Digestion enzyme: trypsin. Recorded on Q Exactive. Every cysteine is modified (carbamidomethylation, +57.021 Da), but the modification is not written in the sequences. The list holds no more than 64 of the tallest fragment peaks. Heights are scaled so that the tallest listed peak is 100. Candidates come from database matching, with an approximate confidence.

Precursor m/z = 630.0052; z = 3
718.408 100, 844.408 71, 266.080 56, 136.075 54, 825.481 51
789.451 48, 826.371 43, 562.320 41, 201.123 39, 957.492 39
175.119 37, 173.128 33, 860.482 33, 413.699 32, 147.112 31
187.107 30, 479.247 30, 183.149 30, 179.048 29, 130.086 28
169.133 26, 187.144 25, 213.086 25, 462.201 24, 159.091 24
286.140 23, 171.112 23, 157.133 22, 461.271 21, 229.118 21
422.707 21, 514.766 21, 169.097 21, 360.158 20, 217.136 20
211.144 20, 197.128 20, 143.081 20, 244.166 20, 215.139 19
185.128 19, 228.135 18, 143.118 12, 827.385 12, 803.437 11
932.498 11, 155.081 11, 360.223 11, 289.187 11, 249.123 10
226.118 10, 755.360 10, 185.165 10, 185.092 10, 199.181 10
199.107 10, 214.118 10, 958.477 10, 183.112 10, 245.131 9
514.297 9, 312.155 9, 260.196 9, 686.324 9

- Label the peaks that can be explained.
  147.112 → y1
289.187 → y3
360.223 → y4
461.271 → y5
562.320 → y6
718.408 → y8
789.451 → y9
860.482 → y10
199.107 → b2
844.408 → b9
957.492 → b10
130.086 → y1-17
201.123 → y2-17
514.297 → y12-17^2+
755.360 → b8-18
171.112 → a2
214.118 → internal AAA
228.135 → internal AGV

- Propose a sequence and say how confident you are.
  TPASTIDSALAAAGVTTAAAK
Assignment confidence: very strong, 99%